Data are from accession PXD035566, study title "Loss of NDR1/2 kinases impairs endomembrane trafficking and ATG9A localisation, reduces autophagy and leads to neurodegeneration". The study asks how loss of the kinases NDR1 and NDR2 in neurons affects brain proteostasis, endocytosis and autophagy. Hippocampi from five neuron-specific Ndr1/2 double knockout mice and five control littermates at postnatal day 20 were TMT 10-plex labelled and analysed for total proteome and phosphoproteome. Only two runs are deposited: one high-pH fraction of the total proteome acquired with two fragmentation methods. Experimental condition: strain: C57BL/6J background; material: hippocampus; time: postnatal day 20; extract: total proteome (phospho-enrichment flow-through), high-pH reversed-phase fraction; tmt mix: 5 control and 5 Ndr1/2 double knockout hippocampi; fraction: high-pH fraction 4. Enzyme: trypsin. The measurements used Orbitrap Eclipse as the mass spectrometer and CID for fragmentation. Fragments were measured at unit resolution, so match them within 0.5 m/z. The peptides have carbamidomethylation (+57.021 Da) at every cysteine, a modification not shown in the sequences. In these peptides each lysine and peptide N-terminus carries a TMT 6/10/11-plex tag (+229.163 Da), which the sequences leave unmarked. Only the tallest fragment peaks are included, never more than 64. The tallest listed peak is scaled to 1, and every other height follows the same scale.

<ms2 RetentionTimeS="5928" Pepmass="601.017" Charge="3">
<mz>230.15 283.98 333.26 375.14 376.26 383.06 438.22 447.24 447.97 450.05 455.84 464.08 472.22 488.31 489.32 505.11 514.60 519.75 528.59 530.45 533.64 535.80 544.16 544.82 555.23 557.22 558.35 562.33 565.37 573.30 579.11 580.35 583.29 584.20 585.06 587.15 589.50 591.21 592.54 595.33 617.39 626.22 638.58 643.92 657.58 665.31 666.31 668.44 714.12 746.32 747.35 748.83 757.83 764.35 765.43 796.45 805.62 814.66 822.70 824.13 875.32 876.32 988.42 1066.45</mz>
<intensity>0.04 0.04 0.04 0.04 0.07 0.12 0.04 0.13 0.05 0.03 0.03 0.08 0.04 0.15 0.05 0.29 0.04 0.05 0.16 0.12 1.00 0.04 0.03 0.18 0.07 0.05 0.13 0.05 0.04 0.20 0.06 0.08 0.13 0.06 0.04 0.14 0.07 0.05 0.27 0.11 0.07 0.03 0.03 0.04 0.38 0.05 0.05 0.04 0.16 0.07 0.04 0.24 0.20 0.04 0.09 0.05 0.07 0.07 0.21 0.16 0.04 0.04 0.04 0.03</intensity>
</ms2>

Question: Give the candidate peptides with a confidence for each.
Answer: SRVLQLEEELSLR (very strong)

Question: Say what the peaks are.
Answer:
- 375.14: y3 +SLR
- 488.31: y4 +L
- 617.39: y5 +E
- 746.32: y6 +E
- 875.32: y7 +E
- 438.22: y7²⁺
- 988.42: y8 +L
- 464.08: b6²⁺
- 528.59: b7²⁺ +E
- 657.58: b9²⁺ +EE
- 714.12: b10²⁺ +L
- 757.83: b11²⁺ +S
- 668.44: b4-NH3
- 796.45: b5-NH3
- 748.83: b11-H2O²⁺ or b11-NH3²⁺
- 595.33: parent-H2O³⁺
- 489.32: y4 M+1
- 747.35: y6 M+1

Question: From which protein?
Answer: CAP-Gly domain-containing linker protein 2 (Clip2, Q9Z0H8), residues 504 to 516 (not unique: other genes encoding it, 1).

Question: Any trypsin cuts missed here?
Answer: Yes; the enzyme missed 1, after R2.

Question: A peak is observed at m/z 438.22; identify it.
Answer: At m/z 438.22: y7²⁺, corresponding to the last 7 residues (EEELSLR), charge 2+.